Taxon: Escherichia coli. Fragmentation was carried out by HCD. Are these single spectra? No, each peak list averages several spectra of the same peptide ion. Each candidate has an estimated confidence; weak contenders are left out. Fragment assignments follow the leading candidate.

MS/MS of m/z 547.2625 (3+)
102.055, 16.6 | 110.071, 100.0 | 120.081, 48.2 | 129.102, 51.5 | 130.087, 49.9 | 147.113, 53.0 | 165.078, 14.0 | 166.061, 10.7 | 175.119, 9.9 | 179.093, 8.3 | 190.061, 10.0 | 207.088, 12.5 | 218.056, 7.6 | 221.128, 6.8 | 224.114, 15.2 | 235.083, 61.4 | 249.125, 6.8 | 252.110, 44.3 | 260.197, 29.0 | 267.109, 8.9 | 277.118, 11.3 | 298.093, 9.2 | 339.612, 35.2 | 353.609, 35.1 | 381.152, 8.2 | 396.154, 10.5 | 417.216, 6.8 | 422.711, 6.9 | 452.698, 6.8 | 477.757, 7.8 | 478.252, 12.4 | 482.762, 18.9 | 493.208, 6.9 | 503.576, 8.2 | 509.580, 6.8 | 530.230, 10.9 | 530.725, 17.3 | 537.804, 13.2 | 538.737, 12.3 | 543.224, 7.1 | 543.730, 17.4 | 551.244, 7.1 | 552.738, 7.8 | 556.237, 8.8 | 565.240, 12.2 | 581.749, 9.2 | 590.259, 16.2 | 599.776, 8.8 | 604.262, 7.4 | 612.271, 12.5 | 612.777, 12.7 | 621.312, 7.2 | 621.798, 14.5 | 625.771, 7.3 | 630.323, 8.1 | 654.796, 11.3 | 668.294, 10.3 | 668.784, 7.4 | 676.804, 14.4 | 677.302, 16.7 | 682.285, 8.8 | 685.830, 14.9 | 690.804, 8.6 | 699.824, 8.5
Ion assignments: imm(E) (102.06), imm(H) (110.07), imm(F) (120.08), y1-18 (129.10), y1-17 (130.09), y1 (147.11), internal-TF-28 (221.13), a2 (224.11), b2-17 (235.08), internal-TF (249.13), b2 (252.11), y2 (260.20), internal-HE (267.11), internal-FE (277.12), b6^2+ (353.61), b3 (381.15), b9-18^2+ (493.21), b10-18^2+ (543.73), b10^2+ (552.74), y11-18^2+ (621.31), y11-17^2+ (621.80), y11^2+ (630.32), b12-17^2+ (682.29), y12-18^2+ (685.83), b12^2+ (690.80)
Top candidate: NHETGELLATFELK + a potassium ion in place of a proton (+37.956 Da) (site open) 0.90
From protein: Aconitate hydratase B (acnB, P36683) | Position in protein: 318-331